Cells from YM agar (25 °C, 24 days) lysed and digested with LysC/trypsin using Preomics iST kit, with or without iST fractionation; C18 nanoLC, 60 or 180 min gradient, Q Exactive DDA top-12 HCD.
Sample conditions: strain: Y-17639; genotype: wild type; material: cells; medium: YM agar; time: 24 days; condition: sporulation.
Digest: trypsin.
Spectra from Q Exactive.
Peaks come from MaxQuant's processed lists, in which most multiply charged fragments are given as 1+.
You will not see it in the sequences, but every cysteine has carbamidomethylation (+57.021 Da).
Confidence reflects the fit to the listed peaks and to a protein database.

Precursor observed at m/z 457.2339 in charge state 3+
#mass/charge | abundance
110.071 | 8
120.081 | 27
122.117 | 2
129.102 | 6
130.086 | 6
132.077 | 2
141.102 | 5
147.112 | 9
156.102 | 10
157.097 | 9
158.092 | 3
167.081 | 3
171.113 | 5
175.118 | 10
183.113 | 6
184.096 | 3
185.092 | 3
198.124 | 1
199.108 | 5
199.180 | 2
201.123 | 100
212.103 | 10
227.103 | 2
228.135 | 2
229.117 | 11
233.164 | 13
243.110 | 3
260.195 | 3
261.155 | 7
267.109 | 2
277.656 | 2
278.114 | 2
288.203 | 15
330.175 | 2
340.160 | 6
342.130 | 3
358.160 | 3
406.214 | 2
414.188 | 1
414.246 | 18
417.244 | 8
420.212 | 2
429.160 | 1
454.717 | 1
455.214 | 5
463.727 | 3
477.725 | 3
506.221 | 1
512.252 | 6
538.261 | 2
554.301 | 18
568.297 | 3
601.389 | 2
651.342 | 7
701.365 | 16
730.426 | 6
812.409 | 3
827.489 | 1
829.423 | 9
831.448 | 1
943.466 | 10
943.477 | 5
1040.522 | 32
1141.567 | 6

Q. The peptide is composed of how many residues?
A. Its length is 11 residues.

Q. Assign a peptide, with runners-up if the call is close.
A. DITPNQFHELR, probability 99%

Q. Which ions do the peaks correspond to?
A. y1 = 175.118; y2 = 288.203; y3 = 417.244; y4 = 554.301; y4++ = 277.656; y5 = 701.365; y6 = 829.423; y7 = 943.477; y8 = 1040.522; y9 = 1141.567; b2 = 229.117; y1-NH3 = 158.092; y6-NH3 = 812.409; y6-H2O++ = 406.214; y7-NH3++ = 463.727; y8-NH3++ = 512.252; a2 = 201.123; internal TP-CO = 171.113; internal TP = 199.108; internal PN = 212.103; internal NQ = 243.110; internal HE = 267.109; internal PNQ = 340.160; imm. H = 110.071; imm. F = 120.081